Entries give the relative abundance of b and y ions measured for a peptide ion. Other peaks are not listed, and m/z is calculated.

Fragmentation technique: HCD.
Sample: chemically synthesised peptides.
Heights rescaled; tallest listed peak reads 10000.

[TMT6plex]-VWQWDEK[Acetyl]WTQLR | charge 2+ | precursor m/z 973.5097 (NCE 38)
(175.119, 4199) "y1+"
(288.203, 700) "y2+"
(329.239, 10000) "b1+"
(416.262, 600) "y3+"
(515.318, 3101) "b2+"
(517.309, 1400) "y4+"
(643.377, 2800) "b3+"
(703.389, 800) "y5+"
(829.456, 700) "b4+"
(873.494, 1400) "y6+"
(944.483, 1700) "b5+"
(1002.537, 2700) "y7+"
(1073.525, 900) "b6+"
(1117.564, 700) "y8+"
(1243.631, 900) "b7+"
(1303.643, 900) "y9+"
(1431.702, 500) "y10+"

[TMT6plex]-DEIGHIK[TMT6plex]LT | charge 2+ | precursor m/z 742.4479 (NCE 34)
(120.066, 200) "y1+"
(345.197, 7402) "b1+"
(391.206, 600) "b5++"
(420.779, 200) "y5++"
(474.240, 8198) "b2+"
(587.324, 3401) "b3+"
(590.407, 5098) "y3+"
(626.377, 10000) "b7++"
(644.345, 3899) "b4+"
(682.919, 4900) "b8++"
(703.492, 3000) "y4+"
(781.404, 6499) "b5+"
(840.550, 1000) "y5+"
(894.488, 2500) "b6+"
(897.572, 2200) "y6+"
(1010.656, 900) "y7+"
(1139.699, 700) "y8+"

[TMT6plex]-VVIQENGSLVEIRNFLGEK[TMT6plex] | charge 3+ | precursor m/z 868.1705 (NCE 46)
(253.163, 700) "y2++"
(329.239, 10000) "b1+"
(376.276, 3501) "y1+"
(428.307, 7798) "b2+"
(505.318, 600) "y2+"
(541.391, 3201) "b3+"
(562.340, 2900) "y3+"
(603.364, 600) "y8++"
(669.450, 1899) "b4+"
(675.424, 900) "y4+"
(798.492, 1200) "b5+"
(822.492, 600) "y5+"
(912.535, 400) "b6+"
(936.535, 400) "y6+"
(967.531, 300) "y15++"
(969.557, 400) "b7+"
(1049.597, 300) "b17++"
(1056.589, 600) "b8+"

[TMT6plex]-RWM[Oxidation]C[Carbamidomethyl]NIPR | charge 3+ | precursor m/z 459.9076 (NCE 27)
(175.119, 7202) "y1+"
(193.639, 1300) "b1++"
(272.172, 7998) "y2+"
(286.679, 600) "b2++"
(330.168, 1300) "y5++"
(360.197, 2000) "b3++"
(385.256, 3899) "y3+"
(386.271, 1100) "b1+"
(497.233, 6201) "b5++"
(499.299, 5898) "y4+"
(553.775, 10000) "b6++"
(602.302, 1500) "b7++"
(659.329, 3401) "y5+"

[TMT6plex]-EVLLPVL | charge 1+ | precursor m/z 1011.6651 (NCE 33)
(231.170, 200) "y2+"
(328.223, 700) "y3+"
(359.213, 2700) "b1+"
(441.307, 200) "y4+"
(458.281, 5098) "b2+"
(571.365, 10000) "b3+"
(684.449, 5801) "b4+"
(880.570, 200) "b6+"

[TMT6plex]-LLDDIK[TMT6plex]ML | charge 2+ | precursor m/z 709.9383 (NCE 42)
(343.254, 5801) "b1+"
(456.338, 2400) "b2+"
(571.365, 4500) "b3+"
(578.871, 1700) "b6++"
(620.400, 3201) "y3+"
(644.391, 700) "b7++"
(686.392, 10000) "b4+"
(733.484, 3301) "y4+"
(799.476, 1600) "b5+"
(848.511, 1801) "y5+"
(963.538, 1200) "y6+"
(1076.622, 1400) "y7+"

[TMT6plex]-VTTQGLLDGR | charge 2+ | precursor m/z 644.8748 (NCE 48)
(175.119, 2200) "y1+"
(232.140, 10000) "y2+"
(329.239, 2000) "b1+"
(347.167, 1200) "y3+"
(430.286, 1100) "b2+"
(460.251, 200) "y4+"
(531.334, 800) "b3+"
(630.357, 400) "y6+"
(659.393, 500) "b4+"
(716.414, 1000) "b5+"
(829.498, 200) "b6+"

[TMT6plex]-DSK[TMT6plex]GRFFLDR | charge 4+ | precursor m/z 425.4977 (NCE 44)
(175.119, 10000) "y1+"
(290.146, 1500) "y2+"
(334.875, 1100) "b5+++"
(345.197, 2700) "b1+"
(383.898, 200) "b6+++"
(395.247, 1500) "b3++"
(403.230, 2400) "y3+"
(423.254, 500) "y8+++"
(423.758, 1200) "b4++"
(432.920, 200) "b7+++"
(452.265, 500) "y9+++"
(455.748, 300) "y7++"
(508.957, 300) "b9+++"
(550.298, 2000) "y4+"
(634.377, 200) "y8++"
(697.367, 1300) "y5+"
(705.419, 100) "b8++"